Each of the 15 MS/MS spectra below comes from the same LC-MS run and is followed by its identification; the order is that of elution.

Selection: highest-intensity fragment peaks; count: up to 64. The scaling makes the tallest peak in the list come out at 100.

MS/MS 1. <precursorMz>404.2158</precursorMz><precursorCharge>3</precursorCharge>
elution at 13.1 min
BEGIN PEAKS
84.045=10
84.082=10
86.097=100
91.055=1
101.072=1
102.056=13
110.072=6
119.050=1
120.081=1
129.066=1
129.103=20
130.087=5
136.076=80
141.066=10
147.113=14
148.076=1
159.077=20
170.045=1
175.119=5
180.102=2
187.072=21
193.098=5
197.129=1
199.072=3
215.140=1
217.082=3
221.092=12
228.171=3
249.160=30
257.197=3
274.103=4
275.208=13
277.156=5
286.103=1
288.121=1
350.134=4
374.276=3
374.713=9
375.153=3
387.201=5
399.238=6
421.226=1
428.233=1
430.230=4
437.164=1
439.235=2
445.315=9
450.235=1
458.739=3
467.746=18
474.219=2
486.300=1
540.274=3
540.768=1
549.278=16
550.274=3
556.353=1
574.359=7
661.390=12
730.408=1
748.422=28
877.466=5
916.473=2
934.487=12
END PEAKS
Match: IYGESSEAVKK
Reliability: very high, 99%
Other possibilities: none in contention
Mods: none
Intensity explained: 90%
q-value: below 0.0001
Protein match: Agenet-like domain-containing protein (NEZAVI_LOCUS13491, A0A9P0HP43)
Residues the ladder does not order: none
Labelled peaks: immonium L/I = 86.097, immonium Y = 136.076, a2 = 249.160, y7 = 748.422, GE internal = 187.072, y1-H2O = 129.103, GE-CO internal = 159.077, y9++ = 467.746, y10++ = 549.278, y1 = 147.113, immonium E = 102.056, y2 = 275.208, y9 = 934.487, YG internal = 221.092, y6 = 661.390, immonium E-H2O = 84.045, immonium K-NH3 = 84.082, y7++ = 374.713, y4 = 445.315, y5 = 574.359, y1-NH3 = 130.087, y8 = 877.466, b2 = 277.156, YG-CO internal = 193.098, y8-H2O++ = 430.230, YGE internal = 350.134, GES internal = 274.103, y3 = 374.276, y2-H2O = 257.197, VK internal = 228.171, y9-H2O++ = 458.739, SSEA internal = 375.153, ES internal = 217.082, ES-H2O internal = 199.072, y10-H2O++ = 540.274, y8++ = 439.235, y9-H2O = 916.473, SEA internal = 288.121, YGES internal = 437.164, y10-NH3++ = 540.768, y5-H2O = 556.353, y7-H2O = 730.408

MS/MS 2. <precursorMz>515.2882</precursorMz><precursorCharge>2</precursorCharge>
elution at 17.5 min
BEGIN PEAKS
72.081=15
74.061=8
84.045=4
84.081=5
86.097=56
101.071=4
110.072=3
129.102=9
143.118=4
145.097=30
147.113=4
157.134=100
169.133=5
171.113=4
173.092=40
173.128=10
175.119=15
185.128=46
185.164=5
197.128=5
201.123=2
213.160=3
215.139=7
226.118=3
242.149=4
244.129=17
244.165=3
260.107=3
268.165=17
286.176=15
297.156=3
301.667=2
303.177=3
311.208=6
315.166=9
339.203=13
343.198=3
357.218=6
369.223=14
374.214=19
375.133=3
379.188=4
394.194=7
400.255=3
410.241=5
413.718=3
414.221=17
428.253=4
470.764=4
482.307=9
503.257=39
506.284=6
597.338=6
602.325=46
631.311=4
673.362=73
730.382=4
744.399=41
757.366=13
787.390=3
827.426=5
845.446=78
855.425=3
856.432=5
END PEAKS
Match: AITAAVEAQR
Reliability: very high, 99%
Other possibilities: none in contention
Mods: none
Intensity explained: 75%
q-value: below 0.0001
Protein match: Multifunctional fusion protein (NEZAVI_LOCUS13741, A0A9P0HP40)
Residues the ladder does not order: A1-I2
Labelled peaks: a2 = 157.134, y8 = 845.446, y6 = 673.362, immonium L/I = 86.097, b2 = 185.128, y5 = 602.325, y7 = 744.399, y4 = 503.257, y3 = 374.214, y8-H2O++ = 414.221, TAA internal = 244.129, b3-H2O = 268.165, immonium V = 72.081, b3 = 286.176, y1 = 175.119, b4-H2O = 339.203, immonium T = 74.061, IT internal = 215.139, precursor-H2O++ = 506.284, IT-H2O internal = 197.128, b5-H2O = 410.241, y9-H2O++ = 470.764, AAV internal = 242.149, b5 = 428.253, AV internal = 171.113, immonium E-H2O = 84.045, AV-CO internal = 143.118, immonium Q = 101.071, TAA-H2O internal = 226.118, TAAV internal = 343.198, y2 = 303.177, a5 = 400.255, y5++ = 301.667
Probable second peptide in the scan: TAVC(cam)DIPPR (2+, m/z 514.76): b2 = 173.092, y3 = 369.223, y4 = 482.307, y5 = 597.338, y6 = 757.366, y7 = 856.432

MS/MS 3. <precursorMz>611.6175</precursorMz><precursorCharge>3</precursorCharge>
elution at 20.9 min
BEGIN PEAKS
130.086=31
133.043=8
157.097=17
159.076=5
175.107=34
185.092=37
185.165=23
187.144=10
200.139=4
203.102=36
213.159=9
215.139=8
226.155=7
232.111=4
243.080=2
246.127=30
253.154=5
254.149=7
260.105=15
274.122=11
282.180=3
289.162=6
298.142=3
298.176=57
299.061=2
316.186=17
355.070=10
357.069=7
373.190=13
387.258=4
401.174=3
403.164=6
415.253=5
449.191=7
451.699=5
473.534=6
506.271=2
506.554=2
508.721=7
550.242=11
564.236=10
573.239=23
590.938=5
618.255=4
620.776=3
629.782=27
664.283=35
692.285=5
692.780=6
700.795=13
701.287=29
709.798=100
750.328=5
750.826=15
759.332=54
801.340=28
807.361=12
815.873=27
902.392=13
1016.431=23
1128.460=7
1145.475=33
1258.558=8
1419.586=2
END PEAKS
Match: TTLVC(cam)IENTHNTC(cam)GGR
Reliability: very high, 99%
Other possibilities: none in contention
Mods: carbamidomethylation on C5 and carbamidomethylation on C13
Intensity explained: 84%
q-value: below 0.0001
Protein match: Aromatic amino acid beta-eliminating lyase/threonine aldolase domain-containing protein (NEZAVI_LOCUS5168, A0A9P0EC93)
Residues the ladder does not order: G14-R16
Labelled peaks: y12++ = 709.798, b3-H2O = 298.176, y13++ = 759.332, b2-H2O = 185.092, b2 = 203.102, y6 = 664.283, a2 = 175.107, y10 = 1145.475, C(cam)I-CO internal = 246.127, y12-NH3++ = 701.287, y7 = 801.340, y11++ = 629.782, y14++ = 815.873, LV-CO internal = 185.165, y9 = 1016.431, y10++ = 573.239, b3 = 316.186, VC(cam) internal = 260.105, LVC(cam) internal = 373.190, y8 = 902.392, y12-H2O++ = 700.795, y14-NH3++ = 807.361, y5 = 550.242, C(cam)I internal = 274.122, TL-CO internal = 187.144, y10-H2O++ = 564.236, LV internal = 213.159, y11 = 1258.558, TL internal = 215.139, immonium C(cam) = 133.043, y9++ = 508.721, y4 = 449.191, C(cam)IE internal = 403.164, y3 = 289.162, b4 = 415.253, y13-H2O++ = 750.328, y8++ = 451.699, a4 = 387.258, VC(cam)-CO internal = 232.111, y7++ = 401.174, y11-H2O++ = 620.776, y13+++ = 506.554

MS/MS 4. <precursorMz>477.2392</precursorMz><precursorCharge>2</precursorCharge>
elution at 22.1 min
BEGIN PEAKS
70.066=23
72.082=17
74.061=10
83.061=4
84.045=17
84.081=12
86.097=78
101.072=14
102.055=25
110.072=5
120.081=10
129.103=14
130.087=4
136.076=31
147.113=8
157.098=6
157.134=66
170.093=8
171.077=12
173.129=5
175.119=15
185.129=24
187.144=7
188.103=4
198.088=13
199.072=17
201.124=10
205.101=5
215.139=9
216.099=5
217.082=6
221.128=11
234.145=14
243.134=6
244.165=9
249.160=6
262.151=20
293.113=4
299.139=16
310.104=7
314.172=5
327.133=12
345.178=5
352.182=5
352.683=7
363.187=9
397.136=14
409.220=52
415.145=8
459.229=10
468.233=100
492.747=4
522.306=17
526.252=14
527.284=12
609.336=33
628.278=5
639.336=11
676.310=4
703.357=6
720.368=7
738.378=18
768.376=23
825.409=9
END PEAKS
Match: QSESLFSR
Reliability: very high, 99%
Other possibilities: none in contention
Mods: none
Intensity explained: 51%
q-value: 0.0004
Protein match: protein-glutamine gamma-glutamyltransferase (NEZAVI_LOCUS76, A0A9P0H0D0)
Residues the ladder does not order: none
Labelled peaks: precursor-H2O++ = 468.233, immonium L/I = 86.097, y3 = 409.220, y5 = 609.336, immonium E = 102.055, y2 = 262.151, y6 = 738.378, y4 = 522.306, b2-NH3 = 199.072, immonium E-H2O = 84.045, y1 = 175.119, a1 = 101.072, b2-H2O = 198.088, b3-H2O = 327.133, immonium F = 120.081, SL internal = 201.124, y7 = 825.409, b4-NH3 = 415.145, y6-H2O = 720.368, SE internal = 217.082, b2 = 216.099, SL-CO internal = 173.129, a2 = 188.103

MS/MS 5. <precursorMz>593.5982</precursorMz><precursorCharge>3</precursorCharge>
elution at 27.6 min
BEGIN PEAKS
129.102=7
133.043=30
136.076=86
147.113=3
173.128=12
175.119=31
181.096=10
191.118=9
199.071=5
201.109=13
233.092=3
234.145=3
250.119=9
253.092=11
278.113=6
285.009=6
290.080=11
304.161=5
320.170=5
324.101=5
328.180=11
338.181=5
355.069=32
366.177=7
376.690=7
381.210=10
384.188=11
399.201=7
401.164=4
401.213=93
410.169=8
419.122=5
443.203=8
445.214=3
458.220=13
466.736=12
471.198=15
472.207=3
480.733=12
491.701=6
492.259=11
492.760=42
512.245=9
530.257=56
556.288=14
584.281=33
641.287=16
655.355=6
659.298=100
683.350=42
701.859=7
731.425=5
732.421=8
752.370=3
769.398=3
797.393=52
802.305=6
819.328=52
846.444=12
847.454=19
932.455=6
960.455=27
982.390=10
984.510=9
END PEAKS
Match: AFDHLVNYC(cam)EEPER
Reliability: very high, 99%
Other possibilities: none in contention
Mods: carbamidomethylation on C9
Intensity explained: 76%
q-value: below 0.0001
Protein match: Tripeptidyl-peptidase 2 (NEZAVI_LOCUS9684, A0A9P0HEE7)
Residues the ladder does not order: A1-H4
Labelled peaks: y5 = 659.298, y3 = 401.213, immonium Y = 136.076, y4 = 530.257, y6 = 819.328, b7 = 797.393, b6 = 683.350, b5 = 584.281, y1 = 175.119, immonium C(cam) = 133.043, b8 = 960.455, y5-H2O = 641.287, b4 = 471.198, a5 = 556.288, y3++ = 201.109, b8++ = 480.733, y3-NH3 = 384.188, C(cam)E internal = 290.080, DH internal = 253.092, y7 = 982.390, y4-H2O = 512.245, NY-CO internal = 250.119, a2 = 191.118, a4 = 443.203, y6++ = 410.169, DHL internal = 366.177, b7++ = 399.201, a6 = 655.355, a8 = 932.455, NY internal = 278.113, y6-NH3 = 802.305, y7++ = 491.701, C(cam)EE internal = 419.122, YC(cam) internal = 324.101, y2 = 304.161, y6-H2O++ = 401.164, a7 = 769.398

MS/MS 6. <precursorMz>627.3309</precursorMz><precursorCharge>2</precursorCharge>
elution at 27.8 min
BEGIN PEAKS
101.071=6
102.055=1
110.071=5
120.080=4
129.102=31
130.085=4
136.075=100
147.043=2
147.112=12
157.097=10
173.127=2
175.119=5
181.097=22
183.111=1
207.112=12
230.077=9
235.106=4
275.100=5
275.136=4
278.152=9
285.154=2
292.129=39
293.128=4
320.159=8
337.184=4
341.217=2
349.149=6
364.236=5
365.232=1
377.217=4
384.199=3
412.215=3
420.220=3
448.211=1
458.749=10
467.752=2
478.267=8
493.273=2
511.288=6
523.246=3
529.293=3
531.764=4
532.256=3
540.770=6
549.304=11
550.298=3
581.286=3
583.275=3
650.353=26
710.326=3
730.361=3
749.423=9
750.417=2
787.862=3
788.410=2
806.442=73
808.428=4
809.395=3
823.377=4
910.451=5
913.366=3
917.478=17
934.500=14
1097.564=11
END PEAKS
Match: GVYQGVTATVMK
Reliability: very high, 99%
Other possibilities: none in contention
Mods: none
Intensity explained: 72%
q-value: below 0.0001
Protein match: Citrate transport protein (NEZAVI_LOCUS4857, A0A9P0H4C8)
Residues the ladder does not order: G1-V2
Labelled peaks: immonium Y = 136.075, y8 = 806.442, YQ internal = 292.129, a2 = 129.102, y6 = 650.353, y9-NH3 = 917.478, y9 = 934.500, y1 = 147.112, y10 = 1097.564, y5 = 549.304, y9-H2O++ = 458.749, b2 = 157.097, y2 = 278.152, y7 = 749.423, b3 = 320.159, y4 = 478.267, y10-NH3++ = 540.770, immonium Q = 101.071, YQG internal = 349.149, y3 = 377.217, y1-NH3 = 130.085, y9++ = 467.752, QGV internal = 285.154

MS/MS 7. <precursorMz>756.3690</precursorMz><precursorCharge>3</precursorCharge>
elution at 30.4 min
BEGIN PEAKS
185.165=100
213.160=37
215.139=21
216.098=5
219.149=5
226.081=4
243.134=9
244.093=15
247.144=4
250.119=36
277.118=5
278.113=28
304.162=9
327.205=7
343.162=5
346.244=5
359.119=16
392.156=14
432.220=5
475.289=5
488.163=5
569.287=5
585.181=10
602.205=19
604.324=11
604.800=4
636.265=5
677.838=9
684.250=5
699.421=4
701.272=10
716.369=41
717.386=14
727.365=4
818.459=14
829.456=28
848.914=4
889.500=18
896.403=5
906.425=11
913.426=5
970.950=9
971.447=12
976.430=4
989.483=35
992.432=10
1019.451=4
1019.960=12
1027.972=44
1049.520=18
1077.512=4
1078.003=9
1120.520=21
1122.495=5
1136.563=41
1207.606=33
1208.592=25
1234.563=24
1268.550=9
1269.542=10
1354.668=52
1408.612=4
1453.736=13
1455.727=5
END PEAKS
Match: IVNEDNEVFASC(cam)ATLEEAKK
Reliability: very high, 99%
Other possibilities: none in contention
Mods: carbamidomethylation on C12
Intensity explained: 57%
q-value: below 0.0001
Protein match: Alanine--tRNA ligase (NEZAVI_LOCUS494, A0A9P0DY89)
Residues the ladder does not order: N6-E7, T14-L15, A18-K20
Labelled peaks: a2 = 185.165, y12 = 1354.668, y18++ = 1027.972, y10 = 1136.563, b2 = 213.160, y11 = 1207.606, TL internal = 215.139, y8 = 889.500, y9 = 1049.520, NED internal = 359.119, NE internal = 244.093, y7 = 818.459, y13 = 1453.736, y17++ isotope = 971.447, y5 = 604.324, y16++ = 906.425, y17++ = 970.950, y12++ = 677.838, LE internal = 243.134, b3 = 327.205, y4 = 475.289, y3 = 346.244, VF-CO internal = 219.149, b8-NH3 = 896.403, NE-CO internal = 216.098, VNE internal = 343.162, EDNE internal = 488.163, b8 = 913.426, VF internal = 247.144, y19++ = 1077.512, NE-H2O internal = 226.081, y15++ = 848.914, y13++ = 727.365, y18-NH3++ = 1019.451

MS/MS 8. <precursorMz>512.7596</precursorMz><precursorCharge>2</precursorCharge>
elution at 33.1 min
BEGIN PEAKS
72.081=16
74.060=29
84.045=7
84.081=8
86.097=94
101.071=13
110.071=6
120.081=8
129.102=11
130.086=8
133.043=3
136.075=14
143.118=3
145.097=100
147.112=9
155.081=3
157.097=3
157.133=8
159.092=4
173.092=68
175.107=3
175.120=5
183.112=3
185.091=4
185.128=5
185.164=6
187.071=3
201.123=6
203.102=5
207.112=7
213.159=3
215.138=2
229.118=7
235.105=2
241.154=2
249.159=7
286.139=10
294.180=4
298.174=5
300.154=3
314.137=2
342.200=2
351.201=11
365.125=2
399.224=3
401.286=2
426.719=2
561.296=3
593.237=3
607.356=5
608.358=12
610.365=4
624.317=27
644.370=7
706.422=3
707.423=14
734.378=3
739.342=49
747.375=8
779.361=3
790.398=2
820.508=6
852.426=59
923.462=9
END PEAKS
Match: TALDLC(cam)GFK
Reliability: very high, 99%
Other possibilities: none in contention
Mods: carbamidomethylation on C6
Intensity explained: 71%
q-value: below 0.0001
Protein match: Plastin-2 (NEZAVI_LOCUS3839, A0A9P0EFZ8)
Residues the ladder does not order: L5-C6
Labelled peaks: a2 = 145.097, immonium L/I = 86.097, b2 = 173.092, y7 = 852.426, y6 = 739.342, a1 = 74.060, y5 = 624.317, y3 = 351.201, y1-H2O = 129.102, y8 = 923.462, y1 = 147.112, y1-NH3 = 130.086, immonium K-NH3 = 84.081, immonium F = 120.081, AL-CO internal = 157.133, LD internal = 229.118, LD-CO internal = 201.123, AL internal = 185.128, y2 = 294.180, immonium C(cam) = 133.043, ALD internal = 300.154, b2-H2O = 155.081, y7++ = 426.719, LDL internal = 342.200, C(cam)GF internal = 365.125

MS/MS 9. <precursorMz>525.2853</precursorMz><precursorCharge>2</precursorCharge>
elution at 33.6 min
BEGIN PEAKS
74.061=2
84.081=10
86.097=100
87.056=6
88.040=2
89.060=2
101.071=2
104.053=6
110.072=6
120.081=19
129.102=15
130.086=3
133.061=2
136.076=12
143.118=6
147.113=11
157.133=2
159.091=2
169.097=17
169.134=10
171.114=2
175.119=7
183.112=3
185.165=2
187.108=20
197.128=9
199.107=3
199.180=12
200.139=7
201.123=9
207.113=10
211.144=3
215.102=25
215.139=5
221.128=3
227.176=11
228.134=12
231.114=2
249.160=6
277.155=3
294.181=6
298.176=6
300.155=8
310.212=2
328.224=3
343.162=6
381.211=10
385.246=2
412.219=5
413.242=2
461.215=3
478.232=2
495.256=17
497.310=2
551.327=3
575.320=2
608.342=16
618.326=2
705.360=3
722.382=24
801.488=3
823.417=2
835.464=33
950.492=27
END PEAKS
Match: VDLNINSFK
Reliability: very high, 99%
Other possibilities: none in contention
Mods: none
Intensity explained: 65%
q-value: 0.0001
Protein match: ATP-dependent RNA helicase (NEZAVI_LOCUS2252, A0A9P0EA41)
Residues the ladder does not order: none
Labelled peaks: immonium L/I = 86.097, y7 = 835.464, y8 = 950.492, b2 = 215.102, y6 = 722.382, a2 = 187.108, immonium F = 120.081, y4 = 495.256, y5 = 608.342, y1-H2O = 129.102, LN internal = 228.134, y1 = 147.113, immonium K-NH3 = 84.081, y3 = 381.211, LN-CO internal = 200.139, y2 = 294.181, immonium N = 87.056, DLN internal = 343.162, y6-NH3 = 705.360, y1-NH3 = 130.086, y2-NH3 = 277.155, y4-NH3 = 478.232, immonium D = 88.040

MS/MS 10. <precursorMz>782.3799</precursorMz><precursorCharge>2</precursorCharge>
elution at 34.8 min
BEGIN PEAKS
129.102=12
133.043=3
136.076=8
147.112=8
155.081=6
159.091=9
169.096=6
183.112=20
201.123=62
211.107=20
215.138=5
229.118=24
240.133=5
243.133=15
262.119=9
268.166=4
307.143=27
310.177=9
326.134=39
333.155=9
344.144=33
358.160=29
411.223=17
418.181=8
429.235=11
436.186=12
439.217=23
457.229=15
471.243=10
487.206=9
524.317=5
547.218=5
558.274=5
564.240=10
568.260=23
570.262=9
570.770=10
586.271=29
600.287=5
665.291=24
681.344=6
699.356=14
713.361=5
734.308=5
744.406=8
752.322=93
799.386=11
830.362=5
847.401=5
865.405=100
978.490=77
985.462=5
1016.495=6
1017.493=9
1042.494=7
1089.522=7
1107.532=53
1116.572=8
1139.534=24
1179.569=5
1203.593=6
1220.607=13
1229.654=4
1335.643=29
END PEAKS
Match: EVDLEIISTQEC(cam)K
Reliability: very high, 99%
Other possibilities: none in contention
Mods: carbamidomethylation on C12
Intensity explained: 78%
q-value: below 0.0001
Protein match: limulus clotting factor C (NEZAVI_LOCUS14981, A0A9P0MWT7)
Residues the ladder does not order: E1-V2
Labelled peaks: y7 = 865.405, y6 = 752.322, y8 = 978.490, a2 = 201.123, y9 = 1107.532, b3-H2O = 326.134, b3 = 344.144, y11 = 1335.643, DLE internal = 358.160, b5 = 586.271, y2 = 307.143, y5 = 665.291, b2 = 229.118, b5-H2O = 568.260, b4-H2O = 439.217, b2-H2O = 211.107, LE internal = 243.133, b4 = 457.229, b6 = 699.356, y10 = 1220.607, y3 = 436.186, y1-H2O = 129.102, a4 = 429.235, y4 = 564.240, DLEI internal = 471.243, y1 = 147.112, y9-H2O = 1089.522, b6-H2O = 681.344, y10-NH3 = 1203.593, a5 = 558.274, y4-NH3 = 547.218, y7-H2O = 847.401, y6-H2O = 734.308, LE-CO internal = 215.138, immonium C(cam) = 133.043

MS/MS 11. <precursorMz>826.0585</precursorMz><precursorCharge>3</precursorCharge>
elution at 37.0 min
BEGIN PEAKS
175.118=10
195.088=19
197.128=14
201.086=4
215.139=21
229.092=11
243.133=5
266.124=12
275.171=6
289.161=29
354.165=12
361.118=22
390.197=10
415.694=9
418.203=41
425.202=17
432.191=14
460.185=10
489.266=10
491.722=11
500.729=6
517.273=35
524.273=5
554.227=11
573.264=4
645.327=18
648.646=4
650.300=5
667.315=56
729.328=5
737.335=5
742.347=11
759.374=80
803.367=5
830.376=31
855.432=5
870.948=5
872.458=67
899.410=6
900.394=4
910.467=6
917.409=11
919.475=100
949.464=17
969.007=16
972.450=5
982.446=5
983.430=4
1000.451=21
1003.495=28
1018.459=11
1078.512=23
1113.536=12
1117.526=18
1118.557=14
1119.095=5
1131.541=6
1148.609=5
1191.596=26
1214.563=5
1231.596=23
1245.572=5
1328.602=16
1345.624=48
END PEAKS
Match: GHASSNLYSTINNNMLNQVENR
Reliability: very high, 99%
Other possibilities: none in contention
Mods: none
Intensity explained: 60%
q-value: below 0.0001
Protein match: Sec16 Sec23-binding domain-containing protein (NEZAVI_LOCUS2726, A0A9P0EDF7)
Residues the ladder does not order: G1-H2, S4-N6
Labelled peaks: y6 = 759.374, y7 = 872.458, b7 = 667.315, y11 = 1345.624, y3 = 418.203, y4 = 517.273, b8 = 830.376, y2 = 289.161, y8 = 1003.495, TI internal = 215.139, b10-H2O = 1000.451, b2 = 195.088, y5 = 645.327, y11-NH3 = 1328.602, TI-H2O internal = 197.128, b3 = 266.124, b11-H2O = 1113.536, b6 = 554.227, b10 = 1018.459, NN internal = 229.092, y6-NH3 = 742.347, b9 = 917.409, y1 = 175.118, b8++ = 415.694, b11 = 1131.541, b10-H2O++ = 500.729, y10-NH3 = 1214.563, b14++ = 737.335, b12 = 1245.572, y7-NH3 = 855.432
Probable second peptide in the scan: MDNVLESEMIVDQK (2+, m/z 825.89): y2 = 275.171, b3 = 361.118, y3 = 390.197, b4 = 460.185, y4 = 489.266, y8 = 949.464, y9 = 1078.512, y10 = 1191.596

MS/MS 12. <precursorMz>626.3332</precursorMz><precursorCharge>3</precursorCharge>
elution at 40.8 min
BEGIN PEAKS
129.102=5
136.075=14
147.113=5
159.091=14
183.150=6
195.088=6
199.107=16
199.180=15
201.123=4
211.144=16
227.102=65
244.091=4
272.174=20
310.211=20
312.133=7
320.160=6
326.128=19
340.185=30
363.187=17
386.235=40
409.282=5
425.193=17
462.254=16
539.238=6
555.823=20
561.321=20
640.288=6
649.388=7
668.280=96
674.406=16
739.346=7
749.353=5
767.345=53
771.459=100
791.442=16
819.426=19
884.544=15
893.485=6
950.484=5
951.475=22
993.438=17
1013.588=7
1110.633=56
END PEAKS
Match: GHMVNEVPEIPLVVTDK
Reliability: very high, 99%
Other possibilities: none in contention
Mods: none
Intensity explained: 82%
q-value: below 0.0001
Protein match: Large ribosomal subunit protein uL4 C-terminal domain-containing protein (NEZAVI_LOCUS934, A0A9P0E3P1)
Residues the ladder does not order: G1-H2, T15-D16
Labelled peaks: y7 = 771.459, b6 = 668.280, PE internal = 227.102, y10 = 1110.633, b7 = 767.345, y7++ = 386.235, PEI internal = 340.185, y10++ = 555.823, PLV internal = 310.211, y5 = 561.321, b3 = 326.128, b4 = 425.193, b9 = 993.438, y3 = 363.187, y6 = 674.406, IP internal = 211.144, PE-CO internal = 199.107, y4 = 462.254, y8 = 884.544, PEIPLV internal = 649.388, y9 = 1013.588, b2 = 195.088, IP-CO internal = 183.150, a6 = 640.288, b5 = 539.238, y1 = 147.113, PLVV internal = 409.282, y1-H2O = 129.102, NE internal = 244.091, VT internal = 201.123

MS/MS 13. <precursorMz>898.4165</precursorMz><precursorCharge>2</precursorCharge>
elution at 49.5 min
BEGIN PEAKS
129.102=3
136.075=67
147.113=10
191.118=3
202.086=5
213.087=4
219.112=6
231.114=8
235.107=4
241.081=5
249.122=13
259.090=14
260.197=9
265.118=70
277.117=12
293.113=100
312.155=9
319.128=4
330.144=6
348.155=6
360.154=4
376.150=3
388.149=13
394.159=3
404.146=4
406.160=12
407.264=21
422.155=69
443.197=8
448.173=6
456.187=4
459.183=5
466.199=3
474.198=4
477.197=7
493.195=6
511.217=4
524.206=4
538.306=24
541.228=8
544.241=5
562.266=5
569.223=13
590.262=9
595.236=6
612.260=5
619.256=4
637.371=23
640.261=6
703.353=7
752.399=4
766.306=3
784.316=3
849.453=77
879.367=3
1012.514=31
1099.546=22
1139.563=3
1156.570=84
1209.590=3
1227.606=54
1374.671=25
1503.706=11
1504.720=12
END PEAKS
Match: YEEFAGSYPDVMFLK
Reliability: very high, 99%
Other possibilities: none in contention
Mods: none
Intensity explained: 91%
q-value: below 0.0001
Protein match: Thioredoxin (NEZAVI_LOCUS3289, A0A9P0ECL2)
Residues the ladder does not order: Y1-E2
Labelled peaks: b2 = 293.113, y10 = 1156.570, y7 = 849.453, a2 = 265.118, b3 = 422.155, immonium Y = 136.075, y11 = 1227.606, y8 = 1012.514, y12 = 1374.671, y4 = 538.306, y5 = 637.371, y9 = 1099.546, y3 = 407.264, EE internal = 259.090, EF-CO internal = 249.122, EEF-H2O internal = 388.149, b4 = 569.223, EF internal = 277.117, y13 isotope = 1504.720, EEF internal = 406.160, y13 = 1503.706, y1 = 147.113, PDVMF internal = 590.262, PDV internal = 312.155, y2 = 260.197, a4 = 541.228, PDVM internal = 443.197, VM internal = 231.114, EEFA internal = 477.197, EFA-H2O internal = 330.144, EFA internal = 348.155, FA internal = 219.112, b5 = 640.261, EE-H2O internal = 241.081, PD internal = 213.087, b3-H2O = 404.146, y6 = 752.399, FA-CO internal = 191.118, y1-H2O = 129.102, a3 = 394.159, b7 = 784.316, YPD internal = 376.150, b7-H2O = 766.306, y11-H2O = 1209.590

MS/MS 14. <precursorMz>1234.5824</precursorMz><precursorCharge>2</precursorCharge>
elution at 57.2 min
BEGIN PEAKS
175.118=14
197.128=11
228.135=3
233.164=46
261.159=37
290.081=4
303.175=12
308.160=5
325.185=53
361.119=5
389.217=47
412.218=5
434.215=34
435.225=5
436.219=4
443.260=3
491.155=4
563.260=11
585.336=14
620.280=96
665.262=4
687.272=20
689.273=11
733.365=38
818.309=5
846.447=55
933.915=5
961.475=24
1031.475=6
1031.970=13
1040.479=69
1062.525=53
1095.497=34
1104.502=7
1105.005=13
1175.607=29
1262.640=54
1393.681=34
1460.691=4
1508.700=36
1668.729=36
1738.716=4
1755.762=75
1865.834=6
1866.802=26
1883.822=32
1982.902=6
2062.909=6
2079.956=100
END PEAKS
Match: FIQPVQSC(cam)DMSLTDLLGEMQR
Reliability: very high, 99%
Other possibilities: none in contention
Mods: carbamidomethylation on C8
Intensity explained: 96%
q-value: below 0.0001
Protein match: Protein transport protein SEC23 (NEZAVI_LOCUS3191, A0A9P0E633)
Residues the ladder does not order: F1-I2
Labelled peaks: y18 = 2079.956, y5 = 620.280, y15 = 1755.762, y18++ = 1040.479, y7 = 846.447, y11 = 1262.640, QPV internal = 325.185, y9 = 1062.525, b3 = 389.217, a2 = 233.164, y6 = 733.365, b2 = 261.159, y13 = 1508.700, y14 = 1668.729, y19-H2O++ = 1095.497, y3 = 434.215, y12 = 1393.681, y16 = 1883.822, y10 = 1175.607, y16-NH3 = 1866.802, y8 = 961.475, PVQSC(cam)D internal = 687.272, b5 = 585.336, y1 = 175.118, y19++ isotope = 1105.005, y18-NH3++ = 1031.970, y2 = 303.175, PV internal = 197.128, y4 = 563.260, y19++ = 1104.502, y16-H2O = 1865.834, y18-H2O++ = 1031.475, y17 = 1982.902, y18-NH3 = 2062.909, y16-NH3++ = 933.915, PVQS internal = 412.218, QSC(cam)D internal = 491.155, y15-NH3 = 1738.716, VQ internal = 228.135

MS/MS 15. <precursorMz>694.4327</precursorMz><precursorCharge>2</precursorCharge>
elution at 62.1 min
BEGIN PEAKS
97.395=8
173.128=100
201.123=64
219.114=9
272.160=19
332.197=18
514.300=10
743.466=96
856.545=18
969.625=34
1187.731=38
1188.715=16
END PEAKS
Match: TVAFLIPVLSSLK
Reliability: high, 90%
Other possibilities: none in contention
Mods: none
Intensity explained: 94%
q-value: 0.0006
Residues the ladder does not order: T1-V2, P7-K13
Labelled peaks: a2 = 173.128, y7 = 743.466, b2 = 201.123, y11 = 1187.731, y9 = 969.625, b3 = 272.160, y8 = 856.545, AFL internal = 332.197, b5-H2O = 514.300, AF internal = 219.114

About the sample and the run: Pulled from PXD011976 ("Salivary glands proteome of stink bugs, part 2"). The analysed material came from Nezara viridula. The sample: material: salivary glands; sex and stage: mature female; extract: soluble protein extract, trypsin digest. The peptides come from proteins digested with trypsin. The spectra were recorded on Q Exactive Plus.